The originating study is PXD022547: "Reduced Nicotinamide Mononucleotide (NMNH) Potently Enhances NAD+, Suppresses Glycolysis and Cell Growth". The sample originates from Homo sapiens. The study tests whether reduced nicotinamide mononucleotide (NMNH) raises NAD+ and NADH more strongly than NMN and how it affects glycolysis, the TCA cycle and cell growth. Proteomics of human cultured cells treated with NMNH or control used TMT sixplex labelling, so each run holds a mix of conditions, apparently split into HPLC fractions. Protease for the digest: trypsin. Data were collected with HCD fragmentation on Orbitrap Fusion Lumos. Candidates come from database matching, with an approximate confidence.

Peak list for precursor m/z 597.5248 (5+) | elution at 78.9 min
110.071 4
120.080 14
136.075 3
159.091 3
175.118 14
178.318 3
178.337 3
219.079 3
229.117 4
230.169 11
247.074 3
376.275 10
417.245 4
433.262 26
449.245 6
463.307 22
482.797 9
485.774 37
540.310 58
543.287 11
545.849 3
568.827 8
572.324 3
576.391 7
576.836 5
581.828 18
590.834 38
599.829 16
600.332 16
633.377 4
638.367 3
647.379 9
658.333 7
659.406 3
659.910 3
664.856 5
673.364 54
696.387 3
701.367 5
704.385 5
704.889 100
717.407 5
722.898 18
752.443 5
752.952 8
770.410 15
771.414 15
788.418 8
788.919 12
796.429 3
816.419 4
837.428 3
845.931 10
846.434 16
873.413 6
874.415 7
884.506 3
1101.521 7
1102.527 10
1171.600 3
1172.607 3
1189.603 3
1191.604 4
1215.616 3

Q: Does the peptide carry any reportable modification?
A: The answer is yes: a TMT 6/10/11-plex tag on the N-terminus, a TMT 6/10/11-plex tag on K1 and a TMT 6/10/11-plex tag on K16.

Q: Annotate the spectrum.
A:
ion	m/z
b(8)++	704.889
b(5)++	540.310
y(8)++	673.364
b(6)++	590.834
y(5)++	485.774
b(3)++	433.262
b(6)-H2O++	581.828
y(9)++	722.898
y(11)++ iso1	846.434
y(7)++ iso1	600.332
y(7)++	599.829
b(9)++	770.410
Imm-F	120.080
y(1)	175.118
y(10)++ iso1	788.919
tag ion	230.169
y(6)++	543.287
y(11)++	845.931
b(4)++	482.797
b(7)++	647.379
y(10)++	788.418
y(8)+++	449.245
y(8)-NH3++	664.856
Imm-H	110.071
y(4)++	417.245
internal LD	229.117
Imm-Y	136.075
Imm-W	159.091
internal DHWK(tmt)	796.429
b(7)-H2O++	638.367
internal DM-CO	219.079
internal DM	247.074

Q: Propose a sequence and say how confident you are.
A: {"(tmt)-K(tmt)YDVDTLDMVFLDHWK(tmt)DR": "99%"}

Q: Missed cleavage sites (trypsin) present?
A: The enzyme failed to cut after K1 and K16, giving a count of 2.

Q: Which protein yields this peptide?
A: Catechol O-methyltransferase (COMT, P21964), residues 179 to 196.